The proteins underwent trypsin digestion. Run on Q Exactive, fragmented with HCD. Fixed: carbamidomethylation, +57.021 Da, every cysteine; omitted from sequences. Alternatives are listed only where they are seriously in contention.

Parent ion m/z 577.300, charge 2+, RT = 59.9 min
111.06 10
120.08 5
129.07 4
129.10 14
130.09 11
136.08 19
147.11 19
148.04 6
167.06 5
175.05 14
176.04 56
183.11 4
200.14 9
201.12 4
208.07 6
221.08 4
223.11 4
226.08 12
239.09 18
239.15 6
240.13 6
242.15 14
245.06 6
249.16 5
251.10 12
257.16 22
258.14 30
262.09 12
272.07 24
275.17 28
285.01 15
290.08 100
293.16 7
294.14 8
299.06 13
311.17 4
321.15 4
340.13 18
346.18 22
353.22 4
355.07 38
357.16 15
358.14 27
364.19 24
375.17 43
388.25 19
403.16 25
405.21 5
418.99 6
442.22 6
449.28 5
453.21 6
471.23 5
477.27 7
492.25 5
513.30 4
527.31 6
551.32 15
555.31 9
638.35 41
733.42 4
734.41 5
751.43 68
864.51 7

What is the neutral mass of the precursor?
Applying (m/z − 1.00728) × 2 yields 1152.585 Da.

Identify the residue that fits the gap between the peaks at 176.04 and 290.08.
Spacing 114.04 -> asparagine (N), residue mass 114.04.

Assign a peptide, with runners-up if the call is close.
[+27.9949]-M[+15.9949]NILSYLQK (90%)

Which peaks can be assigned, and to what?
{"147.11": "y1", "275.17": "y2", "388.25": "y3", "551.32": "y4", "638.35": "y5", "751.43": "y6", "864.51": "y7", "176.04": "b1", "290.08": "b2", "403.16": "b3", "129.10": "y1-H2O", "130.09": "y1-NH3", "257.16": "y2-H2O", "258.14": "y2-NH3", "733.42": "y6-H2O", "734.41": "y6-NH3", "226.08": "b2-CH4SO", "272.07": "b2-H2O", "148.04": "a1", "262.09": "a2", "375.17": "a3", "183.11": "internal LS-H2O", "201.12": "internal LS", "223.11": "internal SY-CO", "242.15": "internal LQ", "251.10": "internal SY", "346.18": "internal LSY-H2O", "364.19": "internal LSY", "405.21": "internal YLQ", "477.27": "internal ILSY", "492.25": "internal SYLQ", "136.08": "Y immonium"}

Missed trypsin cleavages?
Zero.